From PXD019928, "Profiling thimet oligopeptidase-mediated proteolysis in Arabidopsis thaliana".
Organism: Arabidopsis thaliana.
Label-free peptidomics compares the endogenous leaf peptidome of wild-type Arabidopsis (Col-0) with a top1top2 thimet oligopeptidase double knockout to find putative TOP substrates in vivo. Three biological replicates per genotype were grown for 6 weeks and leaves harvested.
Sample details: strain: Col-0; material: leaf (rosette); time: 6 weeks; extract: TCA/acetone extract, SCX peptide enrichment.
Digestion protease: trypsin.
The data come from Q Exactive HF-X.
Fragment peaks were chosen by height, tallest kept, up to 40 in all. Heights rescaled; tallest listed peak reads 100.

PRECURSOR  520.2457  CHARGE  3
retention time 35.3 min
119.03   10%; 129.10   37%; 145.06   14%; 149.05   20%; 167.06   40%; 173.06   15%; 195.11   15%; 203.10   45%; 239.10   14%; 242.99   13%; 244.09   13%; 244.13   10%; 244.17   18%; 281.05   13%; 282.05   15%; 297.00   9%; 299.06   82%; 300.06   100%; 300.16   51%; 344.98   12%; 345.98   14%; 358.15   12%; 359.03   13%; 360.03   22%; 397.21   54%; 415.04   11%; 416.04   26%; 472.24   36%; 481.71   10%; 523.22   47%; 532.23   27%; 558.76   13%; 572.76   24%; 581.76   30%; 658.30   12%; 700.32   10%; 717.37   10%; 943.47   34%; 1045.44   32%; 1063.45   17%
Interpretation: SGVDGAEPESKEEPK [0.90]
PTMs: none | Molecular formula: C64H103N17O28 | Monoisotopic mass: 1557.7158 Da | Precursor error: -0.4 ppm | Intensity explained: 16% | Bonds covered: 4 of 14 | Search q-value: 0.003 | Measured neutral mass: 1557.715 Da | Order not shown by the fragments: S1-G2, D4-E7, P8-E13, P14-K15
Ion assignments: 129.10 = y1-H2O+ | 145.06 = b2+ | 244.13 = b3+ | 244.17 = y2+ | 472.24 = y8++ | 658.30 = y12++ | 943.47 = y8+